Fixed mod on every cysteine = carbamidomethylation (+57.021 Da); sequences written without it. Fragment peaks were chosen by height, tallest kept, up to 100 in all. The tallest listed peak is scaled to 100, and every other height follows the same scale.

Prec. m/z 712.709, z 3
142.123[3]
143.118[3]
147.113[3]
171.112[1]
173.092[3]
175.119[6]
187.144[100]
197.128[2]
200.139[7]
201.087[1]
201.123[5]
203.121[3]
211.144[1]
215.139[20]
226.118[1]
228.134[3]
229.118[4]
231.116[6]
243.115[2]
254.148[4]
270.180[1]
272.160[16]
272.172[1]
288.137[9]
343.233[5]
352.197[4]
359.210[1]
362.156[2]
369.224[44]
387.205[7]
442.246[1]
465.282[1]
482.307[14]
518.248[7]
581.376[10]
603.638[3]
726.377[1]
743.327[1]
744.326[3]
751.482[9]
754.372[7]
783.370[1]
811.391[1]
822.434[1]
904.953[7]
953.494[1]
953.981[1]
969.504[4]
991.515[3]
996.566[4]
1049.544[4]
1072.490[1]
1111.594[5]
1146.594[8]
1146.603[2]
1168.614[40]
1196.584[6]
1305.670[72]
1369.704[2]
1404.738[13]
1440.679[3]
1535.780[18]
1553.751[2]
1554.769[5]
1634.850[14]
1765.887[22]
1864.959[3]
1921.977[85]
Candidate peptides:
1. TIGVMVMVHGDNMGLVLPPR (confidence 99%)
Mods: none; Elemental formula: C93H158N26O25S3; Intensity explained: 83%; From protein: Bifunctional glutamate/proline--tRNA ligase (Eprs1, Q8CGC7); Position in protein: 1279-1298; Protein's organism: Mus musculus; Residues the ladder does not order: T1-I2, N12-M13, G14-L15
Peak annotations:
mz,ion
175.119,y1
272.172,y2
369.224,y3
482.307,y4
581.376,y5
751.482,y7
996.566,y9
1111.594,y10
1168.614,y11
1305.670,y12
1404.738,y13
1535.780,y14
1634.850,y15
1765.887,y16
1921.977,y18
215.139,b2
272.160,b3
1864.959,b18
352.197,y3-NH3
465.282,y4-NH3
197.128,b2-H2O
254.148,b3-H2O
187.144,a2
143.118,int IG-CO
171.112,int IG
203.121,int VM-CO
211.144,int LP
231.116,int VM
270.180,int IGV
288.137,int GVM
362.156,int MVM
387.205,int GVMV

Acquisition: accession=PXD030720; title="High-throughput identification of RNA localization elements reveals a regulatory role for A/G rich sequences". Biological source: Mus musculus. Conditions of this sample: material: RNA pull-down eluate from differentiated neuronal cell lysate; extract: desthiobiotinylated RNA affinity purification. enzyme=trypsin. Acquired on Q Exactive HF. These are deconvoluted peaks, so an ion of higher charge, the precursor included, can appear at its 1+ m/z.